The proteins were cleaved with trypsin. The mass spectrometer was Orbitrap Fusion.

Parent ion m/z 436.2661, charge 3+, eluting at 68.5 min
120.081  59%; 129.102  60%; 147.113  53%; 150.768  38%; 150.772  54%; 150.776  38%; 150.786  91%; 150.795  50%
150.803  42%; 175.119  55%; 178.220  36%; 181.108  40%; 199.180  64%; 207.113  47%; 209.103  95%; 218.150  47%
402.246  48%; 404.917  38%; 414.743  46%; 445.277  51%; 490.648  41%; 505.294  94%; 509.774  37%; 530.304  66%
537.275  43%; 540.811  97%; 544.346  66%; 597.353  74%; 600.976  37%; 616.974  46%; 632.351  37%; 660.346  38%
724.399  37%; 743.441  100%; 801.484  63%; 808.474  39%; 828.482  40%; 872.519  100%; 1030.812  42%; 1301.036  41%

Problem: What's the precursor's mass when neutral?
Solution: Computed: 1305.776 Da. Method: (m/z − 1.00728) × 3.

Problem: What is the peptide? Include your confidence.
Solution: LIAHAGSLVNLAK
Assignment confidence: very high

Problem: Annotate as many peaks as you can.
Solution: 872.52 y9, 540.81 y11^2, 505.29 y10^2, 597.35 y12^2, 544.35 y5, 199.18 a2, 801.48 y8, 129.10 y1-H2O, 147.11 y1, 445.28 y4, 218.15 y2, 632.35 b7-H2O

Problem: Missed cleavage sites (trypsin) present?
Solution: Count: 0.

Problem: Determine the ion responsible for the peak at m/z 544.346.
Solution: The peak at m/z 544.346 is assigned to y5, which represents the last 5 residues (VNLAK), charge 1+.

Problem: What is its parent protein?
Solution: Nop domain-containing protein (CHLRE_10g441400v5, A0A2K3DAI9), residues 297 to 309.